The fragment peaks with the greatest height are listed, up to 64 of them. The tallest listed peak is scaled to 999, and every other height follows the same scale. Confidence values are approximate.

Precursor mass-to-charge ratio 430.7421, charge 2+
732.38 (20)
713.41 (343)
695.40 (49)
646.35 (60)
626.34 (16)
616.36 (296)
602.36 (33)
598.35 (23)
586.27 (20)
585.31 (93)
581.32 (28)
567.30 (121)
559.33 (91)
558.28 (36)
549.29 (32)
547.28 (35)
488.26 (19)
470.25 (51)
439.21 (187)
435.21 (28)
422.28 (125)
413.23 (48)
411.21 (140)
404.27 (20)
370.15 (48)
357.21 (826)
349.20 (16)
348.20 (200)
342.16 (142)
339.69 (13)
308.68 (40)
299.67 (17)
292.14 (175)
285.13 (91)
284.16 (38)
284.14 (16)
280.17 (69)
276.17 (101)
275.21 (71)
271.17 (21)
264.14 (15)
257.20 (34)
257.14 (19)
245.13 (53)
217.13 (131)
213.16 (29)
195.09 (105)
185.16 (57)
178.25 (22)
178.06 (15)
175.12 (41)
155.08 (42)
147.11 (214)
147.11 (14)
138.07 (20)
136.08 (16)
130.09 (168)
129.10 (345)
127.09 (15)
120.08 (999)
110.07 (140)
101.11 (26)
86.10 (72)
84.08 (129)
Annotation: imm(F) 120.08, y6^2+ 357.21, y1-H2O 129.10, y6 713.41, y5 616.36, y1 147.11, b4 439.21, internal PGH 292.14, y1-NH3 130.09, internal GHF 342.16, imm(H) 110.07, a4 411.21, a2 217.13, imm(K-NH3) 84.08, y3 422.28, internal PGHFK 567.30, internal GH 195.09, internal FK 276.17, y4 559.33, internal HF 285.13, y2 275.21, y4^2+ 280.17, b2 245.13, internal GHFK 470.25, internal HFK 413.23, internal PG 155.08, y5^2+ 308.68, a5 558.28, y2-H2O 257.20, imm(K) 101.11, b5 586.27, y3-H2O 404.27, internal HF-CO 257.14, b3-H2O 284.14, internal PG-CO 127.09
Call: FPGHFKK - firm
Modified residues: none
Elemental formula: C43H61N11O8
Calculated monoisotopic mass: 859.4705 Da
Intensity explained: 83%
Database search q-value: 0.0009
Stretches of unproven order: none

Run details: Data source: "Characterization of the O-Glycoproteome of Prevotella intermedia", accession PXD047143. Sample: Prevotella intermedia ATCC 25611 = DSM 20706. Sample conditions: strain: ATCC 25611. The proteins had been digested by trypsin. Spectrometer: Orbitrap Fusion Lumos.